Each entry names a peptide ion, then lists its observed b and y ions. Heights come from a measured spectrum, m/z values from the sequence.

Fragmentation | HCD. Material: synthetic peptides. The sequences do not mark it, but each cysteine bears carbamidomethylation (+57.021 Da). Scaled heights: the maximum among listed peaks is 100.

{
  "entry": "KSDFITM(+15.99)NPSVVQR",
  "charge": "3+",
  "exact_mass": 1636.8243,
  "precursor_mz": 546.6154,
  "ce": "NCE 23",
  "msms": [[175.119, 7, "y1"], [201.627, 1, "y3^2"], [251.161, 2, "y4^2"], [303.178, 10, "y2"], [331.161, 4, "b3"], [343.203, 100, "y6^2"], [346.684, 4, "b6^2"], [400.225, 11, "y7^2"], [402.246, 38, "y3"], [420.202, 5, "b7^2"], [473.742, 7, "y8^2"], [477.223, 17, "b8^2"], [478.230, 11, "b4"], [501.314, 40, "y4"], [524.266, 15, "y9^2"], [525.750, 4, "b9^2"], [569.266, 7, "b10^2"], [580.808, 2, "y10^2"], [588.346, 35, "y5"], [591.314, 32, "b5"], [685.399, 76, "y6"], [692.361, 15, "b6"], [799.442, 19, "y7"], [839.397, 19, "b7"], [946.477, 1, "y8"], [953.440, 27, "b8"], [1137.525, 1, "b10"]]
}

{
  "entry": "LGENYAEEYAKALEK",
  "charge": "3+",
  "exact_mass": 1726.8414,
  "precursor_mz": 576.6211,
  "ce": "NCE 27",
  "msms": [[147.113, 5, "y1"], [171.113, 13, "b2"], [276.155, 3, "y2"], [300.155, 5, "b3"], [389.239, 2, "y3"], [411.740, 2, "y7^2"], [414.198, 3, "b4"], [460.277, 4, "y4"], [476.261, 3, "y8^2"], [540.782, 7, "y9^2"], [576.301, 29, "y10^2"], [588.372, 3, "y5"], [657.832, 19, "y11^2"], [659.409, 4, "y6"], [714.854, 29, "y12^2"], [779.375, 28, "y13^2"], [807.886, 100, "y14^2"], [822.472, 5, "y7"], [951.515, 5, "y8"], [1080.557, 6, "y9"], [1151.594, 6, "y10"], [1314.658, 1, "y11"]]
}

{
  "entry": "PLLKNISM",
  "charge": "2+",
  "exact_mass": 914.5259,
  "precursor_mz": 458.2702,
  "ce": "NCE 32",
  "msms": [[150.058, 100, "y1"], [211.144, 84, "b2"], [237.090, 82, "y2"], [283.687, 8, "b5^2"], [324.228, 22, "b3"], [340.229, 8, "b6^2"], [383.745, 14, "b7^2"], [452.323, 13, "b4"], [464.217, 8, "y4"], [566.366, 39, "b5"], [592.312, 37, "y5"], [679.450, 29, "b6"], [705.396, 71, "y6"], [766.482, 19, "b7"], [818.480, 31, "y7"]]
}